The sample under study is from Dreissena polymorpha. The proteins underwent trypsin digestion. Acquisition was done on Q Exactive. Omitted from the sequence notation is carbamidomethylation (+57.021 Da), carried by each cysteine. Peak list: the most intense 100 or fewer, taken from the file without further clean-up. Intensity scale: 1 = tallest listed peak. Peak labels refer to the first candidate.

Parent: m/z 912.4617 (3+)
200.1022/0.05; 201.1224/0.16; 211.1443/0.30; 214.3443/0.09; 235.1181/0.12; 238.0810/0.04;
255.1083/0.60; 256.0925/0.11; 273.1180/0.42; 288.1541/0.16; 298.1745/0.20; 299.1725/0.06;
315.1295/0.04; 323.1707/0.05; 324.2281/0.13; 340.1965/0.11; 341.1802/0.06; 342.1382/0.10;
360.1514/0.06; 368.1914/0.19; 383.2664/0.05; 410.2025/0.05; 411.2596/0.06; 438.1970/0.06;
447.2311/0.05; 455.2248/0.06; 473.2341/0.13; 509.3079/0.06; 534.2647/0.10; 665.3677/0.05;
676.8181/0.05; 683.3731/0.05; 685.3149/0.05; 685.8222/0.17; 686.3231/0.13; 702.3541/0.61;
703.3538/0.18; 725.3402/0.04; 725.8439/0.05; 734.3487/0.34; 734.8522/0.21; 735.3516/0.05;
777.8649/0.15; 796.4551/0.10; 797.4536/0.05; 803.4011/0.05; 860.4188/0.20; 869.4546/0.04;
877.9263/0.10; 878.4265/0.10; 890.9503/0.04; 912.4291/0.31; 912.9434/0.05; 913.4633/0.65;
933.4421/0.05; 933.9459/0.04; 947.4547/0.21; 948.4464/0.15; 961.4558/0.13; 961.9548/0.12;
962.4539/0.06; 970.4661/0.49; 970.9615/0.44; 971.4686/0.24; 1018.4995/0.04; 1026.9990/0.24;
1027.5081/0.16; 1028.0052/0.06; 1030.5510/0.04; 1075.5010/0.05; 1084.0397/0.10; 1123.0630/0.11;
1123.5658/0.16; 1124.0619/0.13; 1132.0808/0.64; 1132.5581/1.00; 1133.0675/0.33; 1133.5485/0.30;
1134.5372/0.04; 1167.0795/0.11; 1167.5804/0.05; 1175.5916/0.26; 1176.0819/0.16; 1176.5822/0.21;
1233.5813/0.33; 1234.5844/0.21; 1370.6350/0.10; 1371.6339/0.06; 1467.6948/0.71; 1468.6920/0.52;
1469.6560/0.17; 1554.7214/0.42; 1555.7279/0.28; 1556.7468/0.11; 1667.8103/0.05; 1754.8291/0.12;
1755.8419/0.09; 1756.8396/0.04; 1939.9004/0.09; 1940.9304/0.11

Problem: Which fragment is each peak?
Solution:
447.2311,y4
534.2647,y5
702.3541,y7
803.4011,y8
860.4188,y9
947.4547,y10
1075.5010,y11
1233.5813,y13
1370.6350,y14
685.8222,y14++
1467.6948,y15
734.3487,y15++
1554.7214,y16
777.8649,y16++
1667.8103,y17
1754.8291,y18
877.9263,y18++
1939.9004,y20
970.4661,y20++
1026.9990,y21++
1132.0808,y23++
1175.5916,y24++
273.1180,b3
473.2341,b5
683.3731,b7
796.4551,b8
676.8181,y14-H2O++
725.3402,y15-H2O++
725.8439,y15-NH3++
933.4421,y19-NH3++
961.4558,y20-H2O++
1018.4995,y21-NH3++
1123.0630,y23-H2O++
1167.0795,y24-NH3++
255.1083,b3-H2O
256.0925,b3-NH3
368.1914,b4-H2O
455.2248,b5-H2O
665.3677,b7-H2O
201.1224,internal SI
211.1443,internal PL
235.1181,internal PH
288.1541,internal SIS
298.1745,internal ISP
299.1725,internal IGQ
324.2281,internal PLI
360.1514,internal SSQG
411.2596,internal ISPL
509.3079,internal PLIGQ
686.3231,y14++ 13C
703.3538,y7 13C
734.8522,y15++ 13C
735.3516,y15++ 13C2
797.4536,b8 13C
878.4265,y18++ 13C
933.9459,y19-NH3++ 13C
961.9548,y20-H2O++ 13C
962.4539,y20-H2O++ 13C2
970.9615,y20++ 13C
971.4686,y20++ 13C2
1027.5081,y21++ 13C
1028.0052,y21++ 13C2
1123.5658,y23-H2O++ 13C
1124.0619,y23-H2O++ 13C2
1167.5804,y24-NH3++ 13C
1234.5844,y13 13C
1371.6339,y14 13C
1468.6920,y15 13C
1555.7279,y16 13C
1755.8419,y18 13C
1756.8396,y18 13C2

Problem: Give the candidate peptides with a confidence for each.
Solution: GQSISPLIGQSISPHTGQSGTPASSQGR
Est. probability: 0.99
Competing matches: none

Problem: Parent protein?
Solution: Uncharacterized protein (DPMN_011343, A0A9D4S2E2), residues 71 to 98.

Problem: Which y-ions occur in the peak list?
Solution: y4, y5, y7, y8, y9, y10, y11, y13, y14, y15, y16, y17, y18, y20, y21, y23 and y24.